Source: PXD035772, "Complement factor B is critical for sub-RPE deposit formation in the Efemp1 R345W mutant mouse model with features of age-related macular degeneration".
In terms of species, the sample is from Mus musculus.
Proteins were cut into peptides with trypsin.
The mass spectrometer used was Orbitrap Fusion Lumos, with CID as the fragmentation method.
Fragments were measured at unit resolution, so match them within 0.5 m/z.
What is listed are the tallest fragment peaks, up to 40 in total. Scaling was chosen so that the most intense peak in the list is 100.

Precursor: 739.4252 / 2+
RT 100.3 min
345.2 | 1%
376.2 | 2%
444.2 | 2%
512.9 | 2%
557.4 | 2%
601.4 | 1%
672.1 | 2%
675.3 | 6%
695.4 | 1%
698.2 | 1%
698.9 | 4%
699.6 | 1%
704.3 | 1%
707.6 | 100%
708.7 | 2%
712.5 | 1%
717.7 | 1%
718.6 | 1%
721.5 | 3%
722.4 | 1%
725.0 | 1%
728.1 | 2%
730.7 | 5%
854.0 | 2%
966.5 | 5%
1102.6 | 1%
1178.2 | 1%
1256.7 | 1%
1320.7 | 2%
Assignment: [+229.1629]-DVEMRLEK[+229.1629]
How sure: 0.30
Alternatives: [+229.1629]-DVLM[+15.9949]NNGLK[+229.1629] [0.30]
More than one peptide fits the precursor and some of the fragments.
Observed mass: 1476.836 Da
Identified fragments (best match): b4+ at 704.3 | precursor-H2O++ at 730.7 | b7+ at 1102.6